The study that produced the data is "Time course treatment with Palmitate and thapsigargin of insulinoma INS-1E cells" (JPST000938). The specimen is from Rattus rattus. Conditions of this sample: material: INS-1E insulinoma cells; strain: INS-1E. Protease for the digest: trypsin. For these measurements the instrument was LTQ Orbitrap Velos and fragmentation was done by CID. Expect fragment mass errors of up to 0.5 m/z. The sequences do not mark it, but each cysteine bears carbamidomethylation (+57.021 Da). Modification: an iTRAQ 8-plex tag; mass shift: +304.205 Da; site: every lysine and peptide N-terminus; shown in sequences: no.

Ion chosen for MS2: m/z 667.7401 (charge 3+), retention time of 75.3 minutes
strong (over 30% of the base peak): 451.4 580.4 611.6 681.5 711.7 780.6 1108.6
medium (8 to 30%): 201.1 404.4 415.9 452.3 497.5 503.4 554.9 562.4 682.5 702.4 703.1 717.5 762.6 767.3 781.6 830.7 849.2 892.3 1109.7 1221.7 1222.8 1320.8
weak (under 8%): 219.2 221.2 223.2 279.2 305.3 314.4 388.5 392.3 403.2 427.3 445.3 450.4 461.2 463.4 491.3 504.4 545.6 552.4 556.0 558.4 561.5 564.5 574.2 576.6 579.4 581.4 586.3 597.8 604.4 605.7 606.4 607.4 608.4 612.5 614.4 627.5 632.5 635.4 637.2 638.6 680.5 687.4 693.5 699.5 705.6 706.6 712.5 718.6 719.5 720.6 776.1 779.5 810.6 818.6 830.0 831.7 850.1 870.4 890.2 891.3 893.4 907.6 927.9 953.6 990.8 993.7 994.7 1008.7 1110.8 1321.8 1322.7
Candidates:
1. VVTLLYDLVTEK - 99%
Modified residues: only the fixed ones
Formula: C79[13C]14H157N19[15N]2O26
Monoisotopic mass: 2000.2019 Da
Share of listed intensity explained: 73%
Backbone bonds with an ion: 11 of 11
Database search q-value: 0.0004
Source protein: Nucleotide exchange factor SIL1 (Sil1, Q6P6S4)
Precursor neutral mass: 2000.198 Da
Peak labels:
451.4: y1
580.4: y2
681.5: y3
780.6: y4
1008.7: y6
404.4: b1
503.4: b2
604.4: b3
717.5: b4
830.7: b5
415.9: b5++
993.7: b6
497.5: b6++
1108.6: b7
554.9: b7++
1221.7: b8
611.6: b8++
1320.8: b9
711.7: b10++
562.4: y2-H2O
762.6: y4-H2O
702.4: b10-H2O++
767.3: b11-H2O++
452.3: y1 isotope
504.4: b2 isotope
581.4: y2 isotope
682.5: y3 isotope
718.6: b4 isotope
781.6: y4 isotope
831.7: b5 isotope
994.7: b6 isotope
1109.7: b7 isotope
1222.8: b8 isotope
1321.8: b9 isotope